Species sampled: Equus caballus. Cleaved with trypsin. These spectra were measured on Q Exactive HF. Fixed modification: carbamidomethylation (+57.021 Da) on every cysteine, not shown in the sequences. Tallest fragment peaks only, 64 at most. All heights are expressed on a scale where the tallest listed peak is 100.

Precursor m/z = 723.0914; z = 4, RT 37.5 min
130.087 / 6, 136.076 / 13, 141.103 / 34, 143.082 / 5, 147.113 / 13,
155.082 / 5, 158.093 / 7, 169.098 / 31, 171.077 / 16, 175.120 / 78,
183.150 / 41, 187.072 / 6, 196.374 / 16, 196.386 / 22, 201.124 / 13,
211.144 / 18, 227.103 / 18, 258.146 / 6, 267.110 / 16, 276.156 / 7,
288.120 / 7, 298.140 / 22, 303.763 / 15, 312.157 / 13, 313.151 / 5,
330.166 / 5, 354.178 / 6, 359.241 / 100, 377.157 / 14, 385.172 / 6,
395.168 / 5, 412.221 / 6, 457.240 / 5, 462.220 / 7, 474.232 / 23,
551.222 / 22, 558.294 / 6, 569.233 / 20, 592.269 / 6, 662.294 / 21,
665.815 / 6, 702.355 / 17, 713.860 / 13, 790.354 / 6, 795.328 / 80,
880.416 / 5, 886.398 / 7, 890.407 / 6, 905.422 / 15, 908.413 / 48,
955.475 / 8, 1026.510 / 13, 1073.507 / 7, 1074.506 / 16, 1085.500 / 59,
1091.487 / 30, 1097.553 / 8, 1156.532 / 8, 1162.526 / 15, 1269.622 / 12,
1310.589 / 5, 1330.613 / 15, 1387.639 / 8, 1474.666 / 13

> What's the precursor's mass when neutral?
With 1.00728 as the proton mass, (m/z − 1.00728) × 4 = 2888.336 Da.

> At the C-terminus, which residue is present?
Lysine (K)

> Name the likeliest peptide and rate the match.
#1 HEQSSPEIPLPAESGPAAGEGKEEGEEK [0.99]

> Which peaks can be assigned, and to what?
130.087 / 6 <y1-NH3>, 136.076 / 13 <unknown>, 141.103 / 34 <unknown>, 143.082 / 5 <unknown>, 147.113 / 13 <y1>,
155.082 / 5 <unknown>, 158.093 / 7 <unknown>, 169.098 / 31 <unknown>, 171.077 / 16 <unknown>, 175.120 / 78 <unknown>,
183.150 / 41 <unknown>, 187.072 / 6 <unknown>, 196.374 / 16 <unknown>, 196.386 / 22 <unknown>, 201.124 / 13 <unknown>,
211.144 / 18 <unknown>, 227.103 / 18 <unknown>, 258.146 / 6 <y2-H2O>, 267.110 / 16 <b2>, 276.156 / 7 <y2>,
288.120 / 7 <int. AES>, 298.140 / 22 <int. PAE>, 303.763 / 15 <unknown>, 312.157 / 13 <unknown>, 313.151 / 5 <int. SGPA>,
330.166 / 5 <unknown>, 354.178 / 6 <unknown>, 359.241 / 100 <unknown>, 377.157 / 14 <b3-H2O>, 385.172 / 6 <int. PAES>,
395.168 / 5 <b3>, 412.221 / 6 <unknown>, 457.240 / 5 <unknown>, 462.220 / 7 <y4>, 474.232 / 23 <unknown>,
551.222 / 22 <b5-H2O>, 558.294 / 6 <unknown>, 569.233 / 20 <b5>, 592.269 / 6 <unknown>, 662.294 / 21 <unknown>,
665.815 / 6 <y13++>, 702.355 / 17 <unknown>, 713.860 / 13 <unknown>, 790.354 / 6 <unknown>, 795.328 / 80 <b7>,
880.416 / 5 <a8>, 886.398 / 7 <y18++>, 890.407 / 6 <b8-H2O>, 905.422 / 15 <y8>, 908.413 / 48 <b8>,
955.475 / 8 <unknown>, 1026.510 / 13 <unknown>, 1073.507 / 7 <unknown>, 1074.506 / 16 <unknown>, 1085.500 / 59 <unknown>,
1091.487 / 30 <y10>, 1097.553 / 8 <unknown>, 1156.532 / 8 <unknown>, 1162.526 / 15 <y11>, 1269.622 / 12 <b12-NH3>,
1310.589 / 5 <unknown>, 1330.613 / 15 <y13>, 1387.639 / 8 <y14>, 1474.666 / 13 <y15>

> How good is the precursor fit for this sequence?
The expected m/z is 723.0901, making the error +1.8 ppm.